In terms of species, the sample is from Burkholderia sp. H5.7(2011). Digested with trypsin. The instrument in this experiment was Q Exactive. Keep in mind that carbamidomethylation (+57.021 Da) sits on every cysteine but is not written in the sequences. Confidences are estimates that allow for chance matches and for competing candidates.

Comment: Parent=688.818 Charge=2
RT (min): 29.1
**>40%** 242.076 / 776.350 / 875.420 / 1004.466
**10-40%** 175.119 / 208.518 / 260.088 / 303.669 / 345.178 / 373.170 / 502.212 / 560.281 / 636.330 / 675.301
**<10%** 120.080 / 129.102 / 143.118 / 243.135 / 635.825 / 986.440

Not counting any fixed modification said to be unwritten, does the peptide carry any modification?
No.

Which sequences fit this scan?
DSGLEVTDANAER (confidence 99%)

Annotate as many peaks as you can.
y1 175.119; b3-18 242.076; int(LE) 243.135; b3 260.088; a4 345.178; b4 373.170; b5 502.212; y5 560.281; y6 675.301; y7 776.350; y8 875.420; y9-18 986.440; y9 1004.466

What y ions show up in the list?
y1, y5, y6, y7, y8 and y9.

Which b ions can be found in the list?
b3, b4 and b5.

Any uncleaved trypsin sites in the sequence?
Zero.